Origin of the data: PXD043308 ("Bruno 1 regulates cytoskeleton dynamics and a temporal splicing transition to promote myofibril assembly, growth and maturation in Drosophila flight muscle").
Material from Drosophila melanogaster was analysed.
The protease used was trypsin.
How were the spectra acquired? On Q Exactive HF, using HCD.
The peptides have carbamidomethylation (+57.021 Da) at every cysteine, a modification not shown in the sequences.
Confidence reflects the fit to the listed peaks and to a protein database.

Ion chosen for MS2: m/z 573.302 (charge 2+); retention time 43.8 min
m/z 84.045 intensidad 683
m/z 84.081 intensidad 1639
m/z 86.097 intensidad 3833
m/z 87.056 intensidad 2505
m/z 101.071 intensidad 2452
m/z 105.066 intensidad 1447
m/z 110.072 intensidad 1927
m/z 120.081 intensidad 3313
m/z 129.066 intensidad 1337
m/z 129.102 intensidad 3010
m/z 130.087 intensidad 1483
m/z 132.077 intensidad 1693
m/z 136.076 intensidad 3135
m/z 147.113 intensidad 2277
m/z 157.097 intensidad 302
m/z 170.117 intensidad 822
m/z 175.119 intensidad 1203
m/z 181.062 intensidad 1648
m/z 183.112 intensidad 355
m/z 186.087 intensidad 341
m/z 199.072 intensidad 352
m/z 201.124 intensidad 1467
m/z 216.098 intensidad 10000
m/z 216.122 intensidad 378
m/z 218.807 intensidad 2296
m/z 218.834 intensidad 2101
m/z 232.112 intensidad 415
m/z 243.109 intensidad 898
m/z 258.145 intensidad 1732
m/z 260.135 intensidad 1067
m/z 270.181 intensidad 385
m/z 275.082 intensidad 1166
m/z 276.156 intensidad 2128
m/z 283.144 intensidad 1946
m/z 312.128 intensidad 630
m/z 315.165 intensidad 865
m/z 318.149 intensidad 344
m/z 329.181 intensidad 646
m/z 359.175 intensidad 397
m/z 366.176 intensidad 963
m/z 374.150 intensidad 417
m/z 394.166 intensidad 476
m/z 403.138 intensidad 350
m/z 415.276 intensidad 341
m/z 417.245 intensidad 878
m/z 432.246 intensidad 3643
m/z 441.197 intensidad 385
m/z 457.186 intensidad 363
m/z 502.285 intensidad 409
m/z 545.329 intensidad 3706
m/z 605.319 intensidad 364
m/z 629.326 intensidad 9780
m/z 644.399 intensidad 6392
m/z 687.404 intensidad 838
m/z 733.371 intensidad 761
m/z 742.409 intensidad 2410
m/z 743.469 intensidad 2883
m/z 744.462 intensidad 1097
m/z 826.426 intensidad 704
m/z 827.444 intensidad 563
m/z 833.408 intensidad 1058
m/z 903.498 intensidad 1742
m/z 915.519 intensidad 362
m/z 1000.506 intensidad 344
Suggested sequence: GANCVVLGVEK (99%)
PTMs: only the fixed ones
Calculated mass: 1144.5910 Da
Share of listed intensity explained: 42%
Cleavages seen: 8 of 10
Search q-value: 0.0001
Neutral mass: 1144.589 Da
Order not shown by the fragments: G1-A2, G8-V9
Fragment matches:
m/z 84.045 intensidad 683 "imm(E-H2O)"
m/z 84.081 intensidad 1639 "imm(K-NH3)"
m/z 86.097 intensidad 3833 "imm(L/I)"
m/z 87.056 intensidad 2505 "imm(N)"
m/z 101.071 intensidad 2452 "a2"
m/z 105.066 intensidad 1447 "none"
m/z 110.072 intensidad 1927 "none"
m/z 120.081 intensidad 3313 "none"
m/z 129.066 intensidad 1337 "b2"
m/z 129.102 intensidad 3010 "y1-H2O"
m/z 130.087 intensidad 1483 "y1-NH3"
m/z 132.077 intensidad 1693 "none"
m/z 136.076 intensidad 3135 "none"
m/z 147.113 intensidad 2277 "y1"
m/z 157.097 intensidad 302 "none"
m/z 170.117 intensidad 822 "none"
m/z 175.119 intensidad 1203 "none"
m/z 181.062 intensidad 1648 "none"
m/z 183.112 intensidad 355 "none"
m/z 186.087 intensidad 341 "none"
m/z 199.072 intensidad 352 "none"
m/z 201.124 intensidad 1467 "none"
m/z 216.098 intensidad 10000 "none"
m/z 216.122 intensidad 378 "none"
m/z 218.807 intensidad 2296 "none"
m/z 218.834 intensidad 2101 "none"
m/z 232.112 intensidad 415 "none"
m/z 243.109 intensidad 898 "b3"
m/z 258.145 intensidad 1732 "y2-H2O"
m/z 260.135 intensidad 1067 "none"
m/z 270.181 intensidad 385 "int VLG"
m/z 275.082 intensidad 1166 "none"
m/z 276.156 intensidad 2128 "y2"
m/z 283.144 intensidad 1946 "none"
m/z 312.128 intensidad 630 "none"
m/z 315.165 intensidad 865 "none"
m/z 318.149 intensidad 344 "none"
m/z 329.181 intensidad 646 "none"
m/z 359.175 intensidad 397 "int CVV"
m/z 366.176 intensidad 963 "none"
m/z 374.150 intensidad 417 "int NCV"
m/z 394.166 intensidad 476 "none"
m/z 403.138 intensidad 350 "b4"
m/z 415.276 intensidad 341 "none"
m/z 417.245 intensidad 878 "none"
m/z 432.246 intensidad 3643 "y4"
m/z 441.197 intensidad 385 "none"
m/z 457.186 intensidad 363 "none"
m/z 502.285 intensidad 409 "none"
m/z 545.329 intensidad 3706 "y5"
m/z 605.319 intensidad 364 "none"
m/z 629.326 intensidad 9780 "none"
m/z 644.399 intensidad 6392 "y6"
m/z 687.404 intensidad 838 "none"
m/z 733.371 intensidad 761 "none"
m/z 742.409 intensidad 2410 "none"
m/z 743.469 intensidad 2883 "y7"
m/z 744.462 intensidad 1097 "none"
m/z 826.426 intensidad 704 "none"
m/z 827.444 intensidad 563 "none"
m/z 833.408 intensidad 1058 "none"
m/z 903.498 intensidad 1742 "y8"
m/z 915.519 intensidad 362 "none"
m/z 1000.506 intensidad 344 "y9-NH3"